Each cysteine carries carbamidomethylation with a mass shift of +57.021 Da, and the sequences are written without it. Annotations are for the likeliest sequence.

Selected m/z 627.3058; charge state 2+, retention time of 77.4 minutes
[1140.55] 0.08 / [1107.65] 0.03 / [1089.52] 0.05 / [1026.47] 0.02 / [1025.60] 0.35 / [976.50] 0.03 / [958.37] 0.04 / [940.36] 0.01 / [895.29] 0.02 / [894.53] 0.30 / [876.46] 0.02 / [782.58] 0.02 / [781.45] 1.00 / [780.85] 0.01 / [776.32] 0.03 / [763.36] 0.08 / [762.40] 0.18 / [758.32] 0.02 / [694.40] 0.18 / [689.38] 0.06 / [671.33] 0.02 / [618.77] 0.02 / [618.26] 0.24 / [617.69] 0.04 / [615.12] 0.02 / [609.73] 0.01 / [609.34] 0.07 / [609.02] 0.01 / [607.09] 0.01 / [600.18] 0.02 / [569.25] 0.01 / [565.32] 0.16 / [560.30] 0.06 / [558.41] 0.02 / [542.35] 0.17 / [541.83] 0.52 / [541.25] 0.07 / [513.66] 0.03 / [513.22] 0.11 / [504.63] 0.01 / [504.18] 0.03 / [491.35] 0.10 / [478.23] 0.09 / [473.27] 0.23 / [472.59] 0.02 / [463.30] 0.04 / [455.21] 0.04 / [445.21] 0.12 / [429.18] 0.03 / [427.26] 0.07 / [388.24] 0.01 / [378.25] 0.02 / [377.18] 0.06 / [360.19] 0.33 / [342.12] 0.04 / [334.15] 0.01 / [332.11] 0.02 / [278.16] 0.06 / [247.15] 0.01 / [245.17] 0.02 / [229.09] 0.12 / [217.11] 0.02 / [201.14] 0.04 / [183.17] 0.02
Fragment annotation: 201.14 -> a2, 229.09 -> b2, 278.16 -> y2, 342.12 -> b3-H2O, 360.19 -> b3, 377.18 -> y3, 378.25 -> y3 M+1, 445.21 -> a4, 455.21 -> b4-H2O, 473.27 -> b4, 478.23 -> y4, 513.22 -> y9^2, 542.35 -> b5-H2O, 560.30 -> b5, 565.32 -> y5, 618.26 -> precursor-H2O^2, 671.33 -> b6-H2O, 689.38 -> b6, 694.40 -> y6, 758.32 -> b7-H2O, 776.32 -> b7, 781.45 -> y7, 782.58 -> y7 M+1, 894.53 -> y8, 958.37 -> b9-H2O, 976.50 -> b9, 1025.60 -> y9, 1026.47 -> y9 M+1, 1089.52 -> b10-H2O, 1107.65 -> b10, 1140.55 -> y10
Interpretation: IDMLSESTVMK, confident
Modifications: none; Theoretical neutral mass: 1252.6043 Da; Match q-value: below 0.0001; From protein: V-type proton ATPase subunit C (AB1Y20_008614, A0AB34ITP9); Residues: 61-71; Species: Prymnesium parvum; Measured neutral mass: 1252.597 Da

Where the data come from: Taxon: Prymnesium parvum. The sample: strain: 12B1; material: lyophilized cell pellet; extract: tryptic peptides (urea/SDS lysate). Protein digestion was performed with trypsin. The measurements used Orbitrap Fusion as the mass spectrometer and CID for fragmentation. Low-resolution MS/MS; allow 0.5 m/z on fragment masses.